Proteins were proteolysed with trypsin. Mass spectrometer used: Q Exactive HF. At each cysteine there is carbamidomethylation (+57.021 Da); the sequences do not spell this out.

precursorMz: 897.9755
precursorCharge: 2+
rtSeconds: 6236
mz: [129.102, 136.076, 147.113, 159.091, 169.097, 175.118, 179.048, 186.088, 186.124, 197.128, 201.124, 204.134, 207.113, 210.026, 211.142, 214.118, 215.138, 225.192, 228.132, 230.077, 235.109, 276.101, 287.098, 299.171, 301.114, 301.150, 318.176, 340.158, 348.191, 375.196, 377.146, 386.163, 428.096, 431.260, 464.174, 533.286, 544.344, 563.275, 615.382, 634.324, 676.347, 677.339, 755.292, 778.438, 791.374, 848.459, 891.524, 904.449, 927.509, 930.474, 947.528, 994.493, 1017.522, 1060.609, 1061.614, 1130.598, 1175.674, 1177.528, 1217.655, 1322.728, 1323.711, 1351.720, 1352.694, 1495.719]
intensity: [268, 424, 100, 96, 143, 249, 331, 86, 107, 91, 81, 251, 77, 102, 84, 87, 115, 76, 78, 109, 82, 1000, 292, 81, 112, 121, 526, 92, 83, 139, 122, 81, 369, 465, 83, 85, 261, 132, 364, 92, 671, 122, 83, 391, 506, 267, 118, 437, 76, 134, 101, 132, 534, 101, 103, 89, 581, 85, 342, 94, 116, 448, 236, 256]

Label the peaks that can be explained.
- 147.11: y1
- 204.13: y2
- 318.18: y3
- 431.26: y4
- 544.34: y5
- 615.38: y6
- 778.44: y7
- 891.52: y8
- 1175.67: y12
- 1322.73: y13
- 214.12: b3
- 386.16: b5
- 301.15: y3-NH3
- 129.10: a2
- 186.12: a3
- 228.13: GGL internal
- 230.08: GGD internal
- 287.10: GGGD internal
- 348.19: IYA internal
- 136.08: imm Y

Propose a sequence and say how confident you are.
VGGGDSFGGGLIYALLNGK 99%

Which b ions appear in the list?
b3 and b5.

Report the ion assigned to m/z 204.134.
Ion y2 is the peak at m/z 204.134: the last 2 residues (GK), charge 1+.